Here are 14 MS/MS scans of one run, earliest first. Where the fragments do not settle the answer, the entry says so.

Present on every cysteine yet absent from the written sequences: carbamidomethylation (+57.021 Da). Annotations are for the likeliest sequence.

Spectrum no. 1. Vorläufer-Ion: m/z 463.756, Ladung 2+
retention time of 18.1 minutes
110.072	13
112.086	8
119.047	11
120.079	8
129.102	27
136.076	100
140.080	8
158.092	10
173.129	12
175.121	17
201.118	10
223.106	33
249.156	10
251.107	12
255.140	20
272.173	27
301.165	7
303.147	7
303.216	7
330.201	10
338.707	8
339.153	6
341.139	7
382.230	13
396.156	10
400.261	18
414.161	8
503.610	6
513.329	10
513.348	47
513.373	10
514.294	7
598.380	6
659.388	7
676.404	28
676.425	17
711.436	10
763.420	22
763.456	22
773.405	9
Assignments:
m/z 112.086: Imm-R-NH3
m/z 136.076: Imm-Y
m/z 158.092: y1-NH3
m/z 175.121: y1
m/z 223.106: a2
m/z 251.107: b2
m/z 272.173: y2
m/z 330.201: y5-NH3++
m/z 338.707: y5++
m/z 382.230: y6++
m/z 396.156: b3-H2O
m/z 400.261: y3
m/z 414.161: b3
m/z 513.348: y4
m/z 659.388: y5-NH3
m/z 676.404: y5
m/z 763.456: y6
Peptide: YSYLKPR (confidence 0.99)
Monoisotopic mass: 925.5022 Da
Cleavages seen: 6 of 6

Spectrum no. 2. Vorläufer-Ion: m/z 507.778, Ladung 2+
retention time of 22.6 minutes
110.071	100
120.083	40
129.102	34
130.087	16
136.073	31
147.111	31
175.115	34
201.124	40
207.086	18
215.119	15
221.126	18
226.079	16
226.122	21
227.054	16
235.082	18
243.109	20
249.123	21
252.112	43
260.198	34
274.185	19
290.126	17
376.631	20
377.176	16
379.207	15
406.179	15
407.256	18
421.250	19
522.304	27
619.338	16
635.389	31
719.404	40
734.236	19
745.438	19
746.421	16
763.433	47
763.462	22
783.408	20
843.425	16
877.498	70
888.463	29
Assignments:
m/z 110.071: Imm-H
m/z 120.083: Imm-F
m/z 235.082: b2-NH3
m/z 243.109: int. NQ
m/z 249.123: int. TF
m/z 252.112: b2
m/z 274.185: y2
m/z 421.250: y3
m/z 522.304: y4
m/z 635.389: y5
m/z 745.438: y6-H2O
m/z 746.421: y6-NH3
m/z 763.433: y6
m/z 877.498: y7
Peptide: HNQITFVR (confidence 0.99)
Monoisotopic mass: 1013.5407 Da
Cleavages seen: 6 of 7

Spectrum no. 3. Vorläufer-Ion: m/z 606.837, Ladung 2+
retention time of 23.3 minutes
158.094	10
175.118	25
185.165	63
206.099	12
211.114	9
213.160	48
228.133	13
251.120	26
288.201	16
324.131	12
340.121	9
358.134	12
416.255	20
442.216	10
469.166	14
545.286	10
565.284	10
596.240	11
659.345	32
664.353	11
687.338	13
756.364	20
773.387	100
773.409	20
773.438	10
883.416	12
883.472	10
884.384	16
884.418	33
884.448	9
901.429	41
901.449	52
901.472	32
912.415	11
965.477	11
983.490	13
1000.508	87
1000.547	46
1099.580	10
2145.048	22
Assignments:
m/z 158.094: y1-NH3
m/z 175.118: y1
m/z 185.165: a2
m/z 213.160: b2
m/z 228.133: int. VQ
m/z 288.201: y2
m/z 358.134: int. NNE
m/z 416.255: y3
m/z 442.216: y7-H2O++
m/z 659.345: y5
m/z 756.364: y6-NH3
m/z 773.387: y6
m/z 884.418: y7-NH3
m/z 901.449: y7
m/z 983.490: y8-NH3
m/z 1000.508: y8
m/z 1099.580: y9
Peptide: LVVQNNEQLR (confidence 0.99)
Monoisotopic mass: 1211.6622 Da
Cleavages seen: 8 of 9

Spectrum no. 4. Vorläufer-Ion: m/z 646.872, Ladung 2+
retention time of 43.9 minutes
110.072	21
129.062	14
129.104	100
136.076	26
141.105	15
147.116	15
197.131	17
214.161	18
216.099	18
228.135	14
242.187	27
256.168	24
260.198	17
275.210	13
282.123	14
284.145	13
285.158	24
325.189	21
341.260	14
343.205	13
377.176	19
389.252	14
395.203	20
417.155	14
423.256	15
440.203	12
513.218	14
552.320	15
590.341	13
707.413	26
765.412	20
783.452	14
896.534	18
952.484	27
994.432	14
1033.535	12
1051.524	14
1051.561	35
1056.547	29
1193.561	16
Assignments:
m/z 129.104: y1-H2O
m/z 136.076: Imm-Y
m/z 242.187: b2
m/z 260.198: y2
m/z 285.158: b5-NH3++
m/z 341.260: b3
m/z 417.155: int. NMGN
m/z 423.256: y3
m/z 590.341: y10++
m/z 707.413: y6
m/z 952.484: y8
m/z 1033.535: b9
m/z 1051.561: y9
Peptide: LKVNMGNIYLK (confidence 0.99)
Monoisotopic mass: 1291.7322 Da
Cleavages seen: 6 of 10

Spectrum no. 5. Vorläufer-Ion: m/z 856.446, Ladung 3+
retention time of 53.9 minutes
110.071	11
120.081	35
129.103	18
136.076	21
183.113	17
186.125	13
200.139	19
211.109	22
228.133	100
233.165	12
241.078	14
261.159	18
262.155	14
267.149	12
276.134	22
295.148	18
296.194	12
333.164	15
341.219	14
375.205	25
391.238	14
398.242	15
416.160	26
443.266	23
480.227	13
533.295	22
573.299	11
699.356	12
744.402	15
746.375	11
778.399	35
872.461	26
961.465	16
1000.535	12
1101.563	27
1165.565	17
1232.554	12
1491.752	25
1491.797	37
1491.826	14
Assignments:
m/z 120.081: Imm-F
m/z 200.139: a2
m/z 211.109: b2-NH3
m/z 228.133: b2
m/z 262.155: y2
m/z 341.219: b3
m/z 375.205: int. NLF
m/z 480.227: int. FFQG
m/z 533.295: y5
m/z 744.402: y7-CH4SO
m/z 746.375: b6-NH3
m/z 872.461: y8-CH4SO
m/z 1101.563: y10-CH4SO
m/z 1165.565: y10
Peptide: LNLFFQGKPPLM(+15.99)TQQQM(+15.99)SALSR (confidence 0.60)

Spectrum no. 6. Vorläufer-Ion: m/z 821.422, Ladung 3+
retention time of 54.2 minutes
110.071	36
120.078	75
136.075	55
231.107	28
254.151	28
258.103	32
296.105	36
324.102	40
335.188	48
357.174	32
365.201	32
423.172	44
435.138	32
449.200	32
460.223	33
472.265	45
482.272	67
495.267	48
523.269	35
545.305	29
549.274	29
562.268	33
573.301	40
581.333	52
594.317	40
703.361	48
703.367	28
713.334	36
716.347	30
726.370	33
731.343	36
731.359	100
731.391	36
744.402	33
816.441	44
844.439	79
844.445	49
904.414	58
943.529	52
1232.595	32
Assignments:
m/z 110.071: Imm-H
m/z 120.078: Imm-F
m/z 136.075: Imm-Y
m/z 254.151: b3-H2O
m/z 296.105: int. CY-CO
m/z 324.102: int. CY
m/z 335.188: y3
m/z 357.174: b7-H2O++
m/z 423.172: int. CYV
m/z 472.265: b9++
m/z 495.267: a5
m/z 523.269: b5
m/z 581.333: y5
m/z 703.367: a7
m/z 713.334: b7-H2O
m/z 726.370: y6-H2O
m/z 731.359: b7
m/z 744.402: y6
m/z 844.445: b8
m/z 904.414: y7
m/z 943.529: b9
m/z 1232.595: y10
Peptide: ASLNHAHLVVSTSLQCYVFSTK (confidence 0.90)
Monoisotopic mass: 2461.2424 Da
Cleavages seen: 9 of 21

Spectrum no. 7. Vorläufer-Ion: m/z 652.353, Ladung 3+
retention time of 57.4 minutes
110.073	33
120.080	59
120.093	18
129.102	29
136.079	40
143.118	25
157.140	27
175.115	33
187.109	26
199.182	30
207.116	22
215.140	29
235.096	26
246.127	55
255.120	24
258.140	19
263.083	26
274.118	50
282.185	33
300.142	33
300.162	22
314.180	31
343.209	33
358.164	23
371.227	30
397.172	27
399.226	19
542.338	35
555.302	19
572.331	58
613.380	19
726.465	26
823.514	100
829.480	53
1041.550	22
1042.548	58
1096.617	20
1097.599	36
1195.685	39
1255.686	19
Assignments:
m/z 175.115: y1
m/z 343.209: y3
m/z 371.227: a4
m/z 399.226: b4
m/z 542.338: y5
m/z 613.380: y6
m/z 726.465: y7
m/z 823.514: y8
m/z 1096.617: y11
m/z 1195.685: y12
Peptide: AIDVVMMVSGEPLAAKPAR (confidence 0.99)
Monoisotopic mass: 1954.0380 Da
Cleavages seen: 9 of 18

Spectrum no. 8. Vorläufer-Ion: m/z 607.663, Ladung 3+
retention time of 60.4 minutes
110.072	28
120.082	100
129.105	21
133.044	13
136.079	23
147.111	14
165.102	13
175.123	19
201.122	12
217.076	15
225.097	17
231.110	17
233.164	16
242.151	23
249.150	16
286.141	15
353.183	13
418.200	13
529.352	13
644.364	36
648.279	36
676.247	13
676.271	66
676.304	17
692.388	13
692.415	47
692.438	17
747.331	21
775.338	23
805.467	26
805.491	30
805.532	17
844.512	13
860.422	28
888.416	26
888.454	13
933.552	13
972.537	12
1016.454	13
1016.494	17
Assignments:
m/z 133.044: a1
m/z 242.151: int. LGA
m/z 648.279: a5
m/z 676.271: b5
m/z 692.415: y6
m/z 775.338: b6
m/z 805.491: y7
m/z 860.422: a7
m/z 888.416: b7
m/z 933.552: y8
m/z 1016.494: b8
Peptide: CTREEVLQLGALIYR (confidence 0.90)
Monoisotopic mass: 1819.9615 Da
Cleavages seen: 5 of 14

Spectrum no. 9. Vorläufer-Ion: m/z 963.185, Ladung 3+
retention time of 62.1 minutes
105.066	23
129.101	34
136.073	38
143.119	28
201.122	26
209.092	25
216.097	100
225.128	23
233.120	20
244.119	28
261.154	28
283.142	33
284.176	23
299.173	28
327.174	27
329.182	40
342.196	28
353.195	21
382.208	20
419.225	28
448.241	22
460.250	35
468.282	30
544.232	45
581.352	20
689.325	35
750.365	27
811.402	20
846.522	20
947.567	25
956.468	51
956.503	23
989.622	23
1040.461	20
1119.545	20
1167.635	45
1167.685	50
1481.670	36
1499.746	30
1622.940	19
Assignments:
m/z 129.101: y1-H2O
m/z 136.073: Imm-Y
m/z 216.097: b2
m/z 261.154: y2
m/z 299.173: int. GQL
m/z 329.182: b3
m/z 382.208: int. PAVN
m/z 460.250: y4
m/z 689.325: y6
m/z 750.365: y14++
m/z 956.468: y9
m/z 1119.545: y10
Peptide: SQILTGQLLLIHAPPDAYPAVNDAQNK (confidence 0.90)
Monoisotopic mass: 2886.5240 Da
Cleavages seen: 8 of 26

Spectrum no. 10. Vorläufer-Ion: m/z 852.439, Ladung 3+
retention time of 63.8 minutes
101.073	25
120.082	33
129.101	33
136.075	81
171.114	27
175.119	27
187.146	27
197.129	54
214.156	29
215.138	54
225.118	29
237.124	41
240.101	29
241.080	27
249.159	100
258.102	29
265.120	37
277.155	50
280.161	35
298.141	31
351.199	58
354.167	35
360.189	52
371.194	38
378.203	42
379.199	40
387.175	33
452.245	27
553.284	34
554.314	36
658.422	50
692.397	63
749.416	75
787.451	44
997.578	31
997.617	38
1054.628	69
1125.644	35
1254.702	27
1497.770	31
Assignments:
m/z 175.119: y1
m/z 214.156: a2
m/z 354.167: b3-NH3
m/z 371.194: b3
m/z 658.422: y5
m/z 997.617: y8
m/z 1054.628: y9
m/z 1125.644: y10
m/z 1254.702: y11
m/z 1497.770: y14
Peptide: QLEQMVSELGGEEAGPLELEIKR (confidence 0.90)
Monoisotopic mass: 2554.2949 Da
Cleavages seen: 8 of 22

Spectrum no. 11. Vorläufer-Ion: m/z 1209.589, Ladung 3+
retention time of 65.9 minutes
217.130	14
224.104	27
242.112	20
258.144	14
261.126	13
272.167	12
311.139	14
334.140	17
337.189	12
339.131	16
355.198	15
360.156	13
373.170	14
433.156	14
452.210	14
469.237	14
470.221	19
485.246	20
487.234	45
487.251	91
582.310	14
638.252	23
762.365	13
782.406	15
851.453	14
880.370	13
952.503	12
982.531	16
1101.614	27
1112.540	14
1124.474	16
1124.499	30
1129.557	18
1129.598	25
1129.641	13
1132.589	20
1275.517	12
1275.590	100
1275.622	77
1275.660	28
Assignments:
m/z 224.104: int. PGS-H2O
m/z 242.112: int. PGS
m/z 258.144: y2-H2O
m/z 355.198: int. PGSI
m/z 360.156: int. PFD
m/z 373.170: y3-NH3
m/z 469.237: y4-H2O
m/z 470.221: y4-NH3
m/z 487.251: y4
m/z 880.370: y7
m/z 1124.499: y9
m/z 1275.622: b11
Peptide: YCVRPNSGIIDPGSIVTVSVM(+15.99)LQPFDYDPNEK (confidence 0.60)

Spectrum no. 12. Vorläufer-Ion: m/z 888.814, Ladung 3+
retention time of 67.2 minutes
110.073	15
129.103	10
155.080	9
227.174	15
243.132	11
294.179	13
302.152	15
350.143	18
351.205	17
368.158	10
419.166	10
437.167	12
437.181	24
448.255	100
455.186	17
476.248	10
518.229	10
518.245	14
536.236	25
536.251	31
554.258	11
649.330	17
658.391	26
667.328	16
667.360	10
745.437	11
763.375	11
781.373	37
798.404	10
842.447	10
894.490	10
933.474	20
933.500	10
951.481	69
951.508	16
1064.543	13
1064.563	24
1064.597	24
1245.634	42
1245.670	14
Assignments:
m/z 110.073: Imm-H
m/z 129.103: y1-H2O
m/z 155.080: int. PG
m/z 227.174: int. IL
m/z 243.132: int. LE
m/z 294.179: y2
m/z 302.152: int. PGF
m/z 350.143: b3-H2O
m/z 351.205: y3
m/z 368.158: b3
m/z 437.181: b4-H2O
m/z 448.255: y4
m/z 455.186: b4
m/z 476.248: b9++
m/z 536.251: b5-H2O
m/z 554.258: b5
m/z 649.330: b6-H2O
m/z 658.391: y6
m/z 667.328: b6
m/z 745.437: y7
m/z 763.375: b7-H2O
m/z 781.373: b7
m/z 842.447: y8-NH3
m/z 894.490: b17-H2O++
m/z 933.474: b9-H2O
m/z 951.481: b9
m/z 951.508: b18-H2O++
m/z 1064.563: b10
m/z 1245.634: y12
Peptide: ETHSVLNLGILLEPSTTNSPLPGFK (confidence 0.99)
Monoisotopic mass: 2663.4170 Da
Cleavages seen: 13 of 24

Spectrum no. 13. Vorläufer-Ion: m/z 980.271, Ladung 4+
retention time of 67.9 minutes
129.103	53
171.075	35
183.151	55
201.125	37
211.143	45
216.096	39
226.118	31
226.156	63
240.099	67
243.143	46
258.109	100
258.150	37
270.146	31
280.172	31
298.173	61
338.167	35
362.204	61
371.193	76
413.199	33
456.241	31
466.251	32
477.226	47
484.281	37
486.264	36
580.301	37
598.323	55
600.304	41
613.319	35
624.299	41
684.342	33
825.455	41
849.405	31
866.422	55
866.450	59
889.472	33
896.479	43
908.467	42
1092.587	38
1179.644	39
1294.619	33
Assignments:
m/z 129.103: y1-H2O
m/z 171.075: b2-H2O
m/z 258.109: b3-H2O
m/z 270.146: int. TAP
m/z 362.204: y3
m/z 371.193: b4-H2O
m/z 477.226: y4
m/z 484.281: b5-H2O
m/z 598.323: int. PKPTSS
m/z 613.319: b6-H2O
m/z 624.299: y5
m/z 849.405: y7-NH3
m/z 866.450: y7
m/z 889.472: y16++
m/z 1092.587: y9
m/z 1179.644: y10
Peptide: STSLLELAPKPTSSINTIDTAPLSSVDSLINKFDSQK (confidence 0.60)

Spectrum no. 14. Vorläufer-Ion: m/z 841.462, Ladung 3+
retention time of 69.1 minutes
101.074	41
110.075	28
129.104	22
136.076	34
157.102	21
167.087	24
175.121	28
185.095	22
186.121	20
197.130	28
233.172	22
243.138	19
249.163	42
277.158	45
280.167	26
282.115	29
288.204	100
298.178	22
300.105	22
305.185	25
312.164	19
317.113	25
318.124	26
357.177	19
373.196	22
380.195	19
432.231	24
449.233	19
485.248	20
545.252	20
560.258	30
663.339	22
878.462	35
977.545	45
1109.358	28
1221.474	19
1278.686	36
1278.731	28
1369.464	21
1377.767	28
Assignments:
m/z 136.076: Imm-Y
m/z 175.121: y1
m/z 197.130: b2-H2O
m/z 288.204: y2
m/z 663.339: y5
m/z 878.462: y7
m/z 977.545: y8
m/z 1278.686: y11
m/z 1377.767: y12
Peptide: LTDPSLLYLEVSTLVSKYPDIR (confidence 0.90)
Monoisotopic mass: 2521.3680 Da
Cleavages seen: 7 of 21

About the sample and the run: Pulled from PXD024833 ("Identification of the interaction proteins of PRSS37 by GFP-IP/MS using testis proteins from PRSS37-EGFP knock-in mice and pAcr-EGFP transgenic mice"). Sample from Mus musculus. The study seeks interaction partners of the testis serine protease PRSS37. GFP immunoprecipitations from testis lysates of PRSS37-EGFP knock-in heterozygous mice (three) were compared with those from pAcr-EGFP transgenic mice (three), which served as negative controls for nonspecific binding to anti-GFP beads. Testis lysates immunoprecipitated with anti-GFP mAb magnetic beads; SDS elution, TCA precipitation, reduction/alkylation, trypsin digestion; nanoLC C18 90 min gradient on TripleTOF 5600, IDA mode. The sample: material: testis; genotype: PRSS37-EGFP knock-in heterozygous; extract: anti-GFP immunoprecipitation. Digested with trypsin. Acquisition was done on TripleTOF 5600.